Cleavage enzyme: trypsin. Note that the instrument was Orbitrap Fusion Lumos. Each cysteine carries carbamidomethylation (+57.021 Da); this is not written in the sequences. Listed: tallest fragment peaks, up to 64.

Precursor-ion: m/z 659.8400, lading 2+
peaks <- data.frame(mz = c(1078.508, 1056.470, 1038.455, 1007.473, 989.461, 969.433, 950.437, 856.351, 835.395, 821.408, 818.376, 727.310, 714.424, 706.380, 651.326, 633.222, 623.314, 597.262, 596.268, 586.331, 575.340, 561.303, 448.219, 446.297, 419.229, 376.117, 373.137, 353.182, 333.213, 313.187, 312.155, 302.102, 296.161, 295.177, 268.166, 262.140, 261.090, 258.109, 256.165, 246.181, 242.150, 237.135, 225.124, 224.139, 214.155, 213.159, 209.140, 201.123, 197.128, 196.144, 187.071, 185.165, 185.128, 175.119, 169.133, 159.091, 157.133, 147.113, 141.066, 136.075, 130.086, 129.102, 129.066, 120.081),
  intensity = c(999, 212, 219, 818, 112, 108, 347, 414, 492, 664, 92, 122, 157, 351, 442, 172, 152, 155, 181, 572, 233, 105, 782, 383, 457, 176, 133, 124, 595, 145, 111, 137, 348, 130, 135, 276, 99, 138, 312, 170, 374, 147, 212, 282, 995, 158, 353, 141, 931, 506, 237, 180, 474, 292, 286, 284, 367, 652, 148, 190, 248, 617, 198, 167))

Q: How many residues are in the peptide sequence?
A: 13 residues in total.

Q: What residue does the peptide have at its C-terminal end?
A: Lysine (K).

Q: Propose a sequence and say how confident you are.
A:
1. LAAIDPDTGFNGK - 99%

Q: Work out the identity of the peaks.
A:
120.08 immonium F
129.10 y(1)-18
130.09 y(1)-17
147.11 y(1)
157.13 a(2)
185.13 b(2)
256.17 b(3)
448.22 y(4)-17
623.31 y(6)
651.33 p-17^2
835.40 y(8)
Probable co-eluting peptide: QLAGEDMEISVK (2+, m/z 660.33): b(2) 242.15, y(2) 246.18, b(3) 313.19, y(3) 333.21, y(4) 446.30, y(5) 575.34, y(6) 706.38, y(7) 821.41, y(9) 1007.47, y(10) 1078.51